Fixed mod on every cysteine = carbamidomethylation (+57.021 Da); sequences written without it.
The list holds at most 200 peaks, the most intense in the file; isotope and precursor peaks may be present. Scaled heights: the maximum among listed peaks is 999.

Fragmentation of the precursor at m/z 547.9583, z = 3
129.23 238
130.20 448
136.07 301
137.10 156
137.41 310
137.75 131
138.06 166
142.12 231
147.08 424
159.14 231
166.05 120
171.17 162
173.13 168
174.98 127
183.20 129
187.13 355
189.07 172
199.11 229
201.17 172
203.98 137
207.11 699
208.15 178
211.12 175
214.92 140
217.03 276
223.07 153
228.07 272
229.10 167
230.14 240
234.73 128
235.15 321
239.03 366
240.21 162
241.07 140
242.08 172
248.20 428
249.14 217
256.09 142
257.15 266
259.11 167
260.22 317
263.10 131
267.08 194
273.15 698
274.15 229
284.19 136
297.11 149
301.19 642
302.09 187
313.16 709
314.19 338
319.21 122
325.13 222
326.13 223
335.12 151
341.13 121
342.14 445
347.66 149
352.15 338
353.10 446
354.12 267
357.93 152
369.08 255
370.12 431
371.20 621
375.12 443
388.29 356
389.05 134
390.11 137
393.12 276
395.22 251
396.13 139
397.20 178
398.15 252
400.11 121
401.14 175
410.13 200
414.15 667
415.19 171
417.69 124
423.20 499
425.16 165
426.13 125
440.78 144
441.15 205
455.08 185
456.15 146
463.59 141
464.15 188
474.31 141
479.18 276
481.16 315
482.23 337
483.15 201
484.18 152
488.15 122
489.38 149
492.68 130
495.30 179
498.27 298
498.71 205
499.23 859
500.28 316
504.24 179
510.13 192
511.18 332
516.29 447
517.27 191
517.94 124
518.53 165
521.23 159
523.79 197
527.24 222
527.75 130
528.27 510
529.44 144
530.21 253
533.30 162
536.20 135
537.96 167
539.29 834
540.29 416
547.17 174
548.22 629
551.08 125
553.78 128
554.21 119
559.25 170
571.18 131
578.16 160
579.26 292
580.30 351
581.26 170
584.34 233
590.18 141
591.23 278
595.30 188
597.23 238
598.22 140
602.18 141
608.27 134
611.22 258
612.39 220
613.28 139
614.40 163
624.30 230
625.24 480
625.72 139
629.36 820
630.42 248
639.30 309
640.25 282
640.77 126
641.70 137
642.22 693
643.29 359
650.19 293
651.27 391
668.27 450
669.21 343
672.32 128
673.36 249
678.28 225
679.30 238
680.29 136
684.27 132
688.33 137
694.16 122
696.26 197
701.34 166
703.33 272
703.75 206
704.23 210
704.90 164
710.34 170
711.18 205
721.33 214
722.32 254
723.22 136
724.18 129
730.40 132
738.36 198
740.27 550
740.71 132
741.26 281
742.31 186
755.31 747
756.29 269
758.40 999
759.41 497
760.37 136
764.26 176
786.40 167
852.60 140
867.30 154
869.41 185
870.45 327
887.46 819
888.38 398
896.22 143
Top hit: NWINNLEEIQQLK (prob. 99%)
Chemical formula: C73H116N20O23
Theoretical neutral mass: 1640.8522 Da
Mass error: +0.5 ppm
Share of listed intensity explained: 21%
Bond coverage: 11 of 12
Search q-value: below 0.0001
Residues the ladder does not order: N1-W2
Peak identities:
y1: 147.08
y2: 260.22
y3: 388.29
y4: 516.29
y5: 629.36
y6: 758.40
y7: 887.46
b2: 301.19
b3: 414.15
b4: 528.27
b5: 642.22
b6: 755.31
a2: 273.15
immonium W: 159.14
b3 13C: 415.19
y4 13C: 517.27
b4 13C: 529.44
y5 13C: 630.42
b5 13C: 643.29
b6 13C: 756.29
y6 13C: 759.41
y7 13C: 888.38

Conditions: The analysed material came from Trichodesmium erythraeum IMS101. The sample: strain: IMS101. Protease: trypsin. The measurements were made on Orbitrap Fusion. Low-resolution MS/MS; allow 0.5 m/z on fragment masses.